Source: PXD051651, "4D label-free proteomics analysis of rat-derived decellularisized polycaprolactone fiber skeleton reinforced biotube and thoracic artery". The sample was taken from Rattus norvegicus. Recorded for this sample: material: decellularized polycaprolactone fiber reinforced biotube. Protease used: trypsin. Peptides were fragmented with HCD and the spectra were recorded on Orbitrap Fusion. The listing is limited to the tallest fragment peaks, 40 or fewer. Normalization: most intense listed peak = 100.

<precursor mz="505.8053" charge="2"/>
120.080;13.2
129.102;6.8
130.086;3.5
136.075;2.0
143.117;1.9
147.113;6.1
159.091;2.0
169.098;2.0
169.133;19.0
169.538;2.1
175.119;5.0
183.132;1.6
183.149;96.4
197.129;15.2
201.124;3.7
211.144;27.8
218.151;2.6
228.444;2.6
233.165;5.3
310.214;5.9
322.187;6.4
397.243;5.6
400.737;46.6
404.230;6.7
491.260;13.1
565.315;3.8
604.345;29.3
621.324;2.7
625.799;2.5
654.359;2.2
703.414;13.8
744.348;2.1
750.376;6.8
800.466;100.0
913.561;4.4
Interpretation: PLPVISWAK
Probability: 0.99
Other candidates: none in contention
PTMs: none | Theoretical neutral mass: 1009.5961 Da | Precursor mass error: -0.0 ppm | Bond coverage: 7 of 8 | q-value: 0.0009 | Species: Rattus norvegicus | Measured neutral mass: 1009.596 Da
Peak annotations:
mz,ion
129.10,y(1)-18
130.09,y(1)-17
147.11,y(1)
159.09,immonium W
169.13,internal PV-28
183.15,a(2)
197.13,internal PV
201.12,y(2)-17
211.14,b(2)
218.15,y(2)
310.21,internal LPV
397.24,internal PVIS
400.74,y(7)^2
404.23,y(3)
491.26,y(4)
604.35,y(5)
654.36,internal PVISWA
703.41,y(6)
800.47,y(7)